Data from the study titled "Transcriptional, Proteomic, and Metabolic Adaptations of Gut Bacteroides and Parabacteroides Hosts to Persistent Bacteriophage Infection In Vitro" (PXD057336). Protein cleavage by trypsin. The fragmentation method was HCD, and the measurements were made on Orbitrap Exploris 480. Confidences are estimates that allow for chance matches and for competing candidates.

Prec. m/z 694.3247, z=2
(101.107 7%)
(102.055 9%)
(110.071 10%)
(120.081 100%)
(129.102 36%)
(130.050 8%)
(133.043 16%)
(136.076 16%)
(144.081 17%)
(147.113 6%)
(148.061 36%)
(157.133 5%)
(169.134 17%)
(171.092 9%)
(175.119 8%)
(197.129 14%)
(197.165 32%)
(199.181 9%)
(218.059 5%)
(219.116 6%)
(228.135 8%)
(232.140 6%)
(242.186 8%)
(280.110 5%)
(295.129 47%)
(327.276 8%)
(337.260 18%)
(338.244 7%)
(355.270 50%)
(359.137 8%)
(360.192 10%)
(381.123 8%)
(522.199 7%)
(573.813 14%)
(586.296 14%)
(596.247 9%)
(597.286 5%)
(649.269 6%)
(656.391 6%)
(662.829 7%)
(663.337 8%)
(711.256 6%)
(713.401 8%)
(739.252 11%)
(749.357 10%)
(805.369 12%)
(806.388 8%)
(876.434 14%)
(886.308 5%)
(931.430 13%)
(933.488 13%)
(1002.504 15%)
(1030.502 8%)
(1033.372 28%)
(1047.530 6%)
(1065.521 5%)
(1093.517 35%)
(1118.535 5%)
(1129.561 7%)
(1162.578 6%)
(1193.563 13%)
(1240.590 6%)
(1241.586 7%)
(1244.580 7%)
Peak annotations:
- 148.061: y1 +E
- 295.129: y2 +F
- 1033.372: y8
- 242.186: b2 +KL
- 355.270: b3 +L
- 713.401: b6 +PTC[Carbamidomethyl]
- 933.488: b8 +YG
- 1093.517: b9 +C[Carbamidomethyl]
- 1240.590: b10 +F
- 130.050: y1-18
- 337.260: b3-18
- 338.244: b3-17
- 101.107: a1
- 327.276: a3
- 1065.521: a9
- 218.059: internal GC[Carbamidomethyl]
- 359.137: internal PTC[Carbamidomethyl]
- 381.123: internal C[Carbamidomethyl]YG
- 522.199: internal PTC[Carbamidomethyl]Y
- 739.252: internal PTC[Carbamidomethyl]YGC[Carbamidomethyl]
- 102.055: imm. E
- 120.081: imm. F
- 133.043: imm. C(cam)
- 136.076: imm. Y
- 1241.586: b10 iso1
Assignment: KLLPTC[Carbamidomethyl]YGC[Carbamidomethyl]FE [99%]
Mods: carbamidomethylation on C6 and carbamidomethylation on C9 | Precursor error: +2.6 ppm | Matched intensity: 54% | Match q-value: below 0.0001 | Taxon: Bacteroides intestinalis | Precursor neutral mass: 1386.635 Da | Order not shown by the fragments: K1-L2, P4-C6, Y7-G8